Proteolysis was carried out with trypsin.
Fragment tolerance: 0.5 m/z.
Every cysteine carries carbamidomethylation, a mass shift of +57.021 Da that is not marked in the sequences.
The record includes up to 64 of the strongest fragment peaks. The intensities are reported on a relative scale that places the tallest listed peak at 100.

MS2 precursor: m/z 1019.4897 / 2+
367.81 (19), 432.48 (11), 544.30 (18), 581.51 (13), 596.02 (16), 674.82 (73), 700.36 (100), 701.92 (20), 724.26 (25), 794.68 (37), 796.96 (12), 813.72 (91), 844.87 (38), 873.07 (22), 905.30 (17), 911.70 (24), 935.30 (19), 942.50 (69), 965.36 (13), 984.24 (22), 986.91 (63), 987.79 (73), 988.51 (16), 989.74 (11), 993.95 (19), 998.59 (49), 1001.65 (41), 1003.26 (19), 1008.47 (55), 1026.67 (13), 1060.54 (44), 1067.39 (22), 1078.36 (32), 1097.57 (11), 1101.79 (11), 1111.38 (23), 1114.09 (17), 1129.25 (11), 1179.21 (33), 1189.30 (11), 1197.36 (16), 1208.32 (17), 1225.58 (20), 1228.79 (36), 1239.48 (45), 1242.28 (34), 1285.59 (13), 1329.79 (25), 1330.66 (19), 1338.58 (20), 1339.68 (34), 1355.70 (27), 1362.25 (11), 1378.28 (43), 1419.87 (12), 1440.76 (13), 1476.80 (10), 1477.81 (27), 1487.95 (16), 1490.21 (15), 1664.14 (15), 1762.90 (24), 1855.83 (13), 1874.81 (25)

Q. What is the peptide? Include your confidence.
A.
1. EGIDFFSSNVELGPNGVEK [confident]

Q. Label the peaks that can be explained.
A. 432.48 = y(4), 700.36 = y(7), 813.72 = y(8), 942.50 = y(9), 1329.79 = y(13), 1476.80 = y(14), 1225.58 = b(11), 1338.58 = b(12), 1762.90 = b(17), 544.30 = b(5)-H2O, 1874.81 = b(18)-NH3, 1330.66 = y(13) isotope